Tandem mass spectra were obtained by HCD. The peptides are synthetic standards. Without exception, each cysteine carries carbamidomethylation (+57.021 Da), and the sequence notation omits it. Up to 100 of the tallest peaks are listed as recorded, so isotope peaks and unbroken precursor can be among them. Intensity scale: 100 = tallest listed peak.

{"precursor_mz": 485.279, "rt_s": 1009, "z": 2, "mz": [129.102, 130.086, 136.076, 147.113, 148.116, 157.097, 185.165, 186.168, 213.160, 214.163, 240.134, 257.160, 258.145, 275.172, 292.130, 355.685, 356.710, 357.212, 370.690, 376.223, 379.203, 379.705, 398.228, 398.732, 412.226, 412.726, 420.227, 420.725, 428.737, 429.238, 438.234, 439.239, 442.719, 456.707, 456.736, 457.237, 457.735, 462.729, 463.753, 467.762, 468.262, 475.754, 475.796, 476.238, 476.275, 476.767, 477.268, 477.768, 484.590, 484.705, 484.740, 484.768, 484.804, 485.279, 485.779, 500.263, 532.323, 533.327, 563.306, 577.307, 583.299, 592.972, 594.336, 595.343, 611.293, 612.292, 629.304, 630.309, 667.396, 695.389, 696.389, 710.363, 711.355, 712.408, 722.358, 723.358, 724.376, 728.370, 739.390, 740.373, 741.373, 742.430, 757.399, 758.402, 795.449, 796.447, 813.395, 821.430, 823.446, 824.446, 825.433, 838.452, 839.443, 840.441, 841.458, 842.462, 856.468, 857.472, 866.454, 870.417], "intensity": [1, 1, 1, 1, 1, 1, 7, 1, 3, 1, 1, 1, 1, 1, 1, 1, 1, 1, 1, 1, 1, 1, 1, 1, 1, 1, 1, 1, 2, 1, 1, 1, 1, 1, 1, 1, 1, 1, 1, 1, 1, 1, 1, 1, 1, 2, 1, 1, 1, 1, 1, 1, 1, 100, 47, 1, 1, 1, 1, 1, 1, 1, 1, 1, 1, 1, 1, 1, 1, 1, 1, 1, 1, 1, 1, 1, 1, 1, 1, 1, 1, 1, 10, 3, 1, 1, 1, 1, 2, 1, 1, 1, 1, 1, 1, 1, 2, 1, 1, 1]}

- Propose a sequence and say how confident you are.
  IVYRYQK
Posterior probability: 99%

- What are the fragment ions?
  precursor++ = 485.28, precursor++ isotope = 485.78, y5 = 757.40, a2 = 185.17, b2 = 213.16, y5 isotope = 758.40, y6 = 856.47, b6 = 823.45, y6++ = 428.74, precursor-NH3++ = 476.77, y1 = 147.11, y5-NH3 = 740.37, y5++ = 379.20, b6 isotope = 824.45, y1-H2O = 129.10, y6++ isotope = 429.24, y6 isotope = 857.47, precursor-NH3++ isotope = 477.27, y4 = 594.34, b5 = 695.39, a2 isotope = 186.17, y6-NH3 = 839.44, y1-NH3 = 130.09, b4 = 532.32, y5-NH3 isotope = 741.37, b6++ = 412.23, precursor-H2O++ = 476.28, int. YRYQ = 611.29, y5++ isotope = 379.71, y3 = 438.23, b2 isotope = 214.16, Y immonium = 136.08, y2 = 275.17, y6-NH3 isotope = 840.44, y2-NH3 = 258.15, b5 isotope = 696.39, a6 = 795.45, y4 isotope = 595.34, b6++ isotope = 412.73, y6-NH3++ = 420.23, y2-H2O = 257.16, a6 isotope = 796.45, precursor-NH3++ 2nd isotope = 477.77, int. YRYQ isotope = 612.29, y1 isotope = 148.12, b4 isotope = 533.33, a5 = 667.40, y3 isotope = 439.24, b3 = 376.22, y6-NH3++ isotope = 420.73, y5-NH3++ = 370.69, int. YQ = 292.13, y4-NH3 = 577.31

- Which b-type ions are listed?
  b2, b3, b4, b5 and b6.

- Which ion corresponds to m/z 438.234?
  m/z 438.234 is labelled y3, which refers to the last 3 residues (YQK), charge 1+.